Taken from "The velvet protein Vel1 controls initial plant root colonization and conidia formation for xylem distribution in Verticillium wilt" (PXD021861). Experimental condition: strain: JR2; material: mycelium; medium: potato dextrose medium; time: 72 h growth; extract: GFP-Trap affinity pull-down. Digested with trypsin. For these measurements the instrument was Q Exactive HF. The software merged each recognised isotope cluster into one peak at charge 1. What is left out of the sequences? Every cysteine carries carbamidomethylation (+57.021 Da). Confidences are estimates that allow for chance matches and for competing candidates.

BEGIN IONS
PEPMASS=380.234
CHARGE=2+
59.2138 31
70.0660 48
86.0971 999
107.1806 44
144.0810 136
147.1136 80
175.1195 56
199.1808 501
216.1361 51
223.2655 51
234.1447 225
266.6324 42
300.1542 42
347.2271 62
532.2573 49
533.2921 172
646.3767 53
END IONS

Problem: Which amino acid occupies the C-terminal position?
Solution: The residue is lysine (K).

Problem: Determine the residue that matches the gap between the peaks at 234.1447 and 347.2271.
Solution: Gap 113.0824: leucine or isoleucine (L/I), residue mass 113.0841.

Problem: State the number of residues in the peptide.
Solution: 7 residues long.

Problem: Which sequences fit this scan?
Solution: LLADISK (prob. 98%)

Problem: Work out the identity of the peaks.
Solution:
  86.0971 L/I immonium
  199.1808 a2
  234.1447 y2
  533.2921 y5
  147.1136 y1
  347.2271 y3
  646.3767 y6
  216.1361 y2-H2O
  300.1542 int. LAD